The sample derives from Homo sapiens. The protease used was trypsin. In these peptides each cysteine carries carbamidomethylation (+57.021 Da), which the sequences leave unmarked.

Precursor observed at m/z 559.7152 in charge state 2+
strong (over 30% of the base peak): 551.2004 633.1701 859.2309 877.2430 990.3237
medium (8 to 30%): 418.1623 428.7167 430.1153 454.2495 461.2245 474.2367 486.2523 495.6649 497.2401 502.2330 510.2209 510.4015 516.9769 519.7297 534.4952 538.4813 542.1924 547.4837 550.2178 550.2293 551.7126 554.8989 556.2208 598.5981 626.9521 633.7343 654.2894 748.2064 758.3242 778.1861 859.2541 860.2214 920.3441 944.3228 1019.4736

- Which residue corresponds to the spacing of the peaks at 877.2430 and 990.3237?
  Observed difference: 113.0807. Matching residue: leucine or isoleucine (L/I). Residue mass: 113.0841.

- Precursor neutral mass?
  In daltons, 1117.416, from (m/z − 1.00728) × 2.

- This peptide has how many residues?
  Its length is 7 residues.

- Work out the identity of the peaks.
  y3 633.1701, y4 748.2064, y5 877.2430, y6 990.3237, y6(2+) 495.6649, b4 486.2523, y5-18 859.2309, y5-17 860.2214, y5-18(2+) 430.1153, prec-17(2+) 551.2004

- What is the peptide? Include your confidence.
  KLEDY[Phospho]Y[Phospho]K
Confidence: very strong, 99%

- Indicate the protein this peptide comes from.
  Syntaxin-binding protein 3 (STXBP3, O00186), residues 214 to 220.

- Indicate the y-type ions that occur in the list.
  y3, y4, y5 and y6.